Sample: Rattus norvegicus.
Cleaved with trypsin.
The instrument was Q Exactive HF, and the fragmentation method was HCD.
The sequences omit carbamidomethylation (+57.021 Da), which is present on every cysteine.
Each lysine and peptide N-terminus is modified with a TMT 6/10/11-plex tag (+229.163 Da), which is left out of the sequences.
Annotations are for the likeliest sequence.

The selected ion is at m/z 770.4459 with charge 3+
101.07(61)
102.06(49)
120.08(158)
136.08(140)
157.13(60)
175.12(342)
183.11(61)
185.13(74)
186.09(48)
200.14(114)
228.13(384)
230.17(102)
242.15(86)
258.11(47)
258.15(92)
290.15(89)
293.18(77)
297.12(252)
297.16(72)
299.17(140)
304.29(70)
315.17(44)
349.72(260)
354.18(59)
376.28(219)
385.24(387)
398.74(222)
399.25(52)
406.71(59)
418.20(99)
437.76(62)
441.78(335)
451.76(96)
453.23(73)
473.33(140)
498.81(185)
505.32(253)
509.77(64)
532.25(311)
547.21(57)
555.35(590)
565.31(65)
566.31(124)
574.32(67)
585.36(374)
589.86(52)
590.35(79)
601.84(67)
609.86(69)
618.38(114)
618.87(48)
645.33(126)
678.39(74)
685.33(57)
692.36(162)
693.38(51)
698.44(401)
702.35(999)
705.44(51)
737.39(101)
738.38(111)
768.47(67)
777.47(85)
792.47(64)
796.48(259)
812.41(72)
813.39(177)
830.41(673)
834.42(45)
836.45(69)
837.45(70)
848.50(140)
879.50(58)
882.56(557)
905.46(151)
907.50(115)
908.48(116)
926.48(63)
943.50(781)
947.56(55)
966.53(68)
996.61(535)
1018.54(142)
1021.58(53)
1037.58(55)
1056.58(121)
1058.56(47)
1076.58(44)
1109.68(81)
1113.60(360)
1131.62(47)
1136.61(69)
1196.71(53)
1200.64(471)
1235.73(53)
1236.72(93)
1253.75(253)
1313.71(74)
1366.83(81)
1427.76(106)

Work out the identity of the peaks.
702.35 y_6
943.50 y_8
830.41 y_7
882.56 b_6
996.61 b_7
1200.64 y_11
698.44 b_4
228.13 IN internal
585.36 b_3
1113.60 y_10
175.12 y_1
532.25 y_4
1253.75 b_10
813.39 y_7-17
299.17 AIN internal
645.33 y_5
1056.58 y_9
200.14 IN-28 internal
1427.76 y_13
230.17 tag ion
418.20 y_3
1236.72 b_10-17
258.15 LSG internal
290.15 y_2
242.15 QL internal
1366.83 b_11
1109.68 b_8
185.13 LA internal
297.16 NLS-18 internal
812.41 y_7-18
101.07 Q immonium
157.13 LA-28 internal
406.71 y_7-18^2
685.33 y_6-17
1235.73 b_10-18
1196.71 b_9
186.09 QG internal
258.11 y_4-17^2
315.17 NLS internal

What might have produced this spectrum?
LNQLAINLSGIIQGINQDR (confidence 0.99)
Likely interfering peptide: NVFDEAILAALEPPEPK (3+, m/z 771.11): y_1 376.28, y_2 473.33, b_3 590.35, y_5 796.48, b_5 834.42, b_6 905.46, b_7 1018.54, b_8 1131.62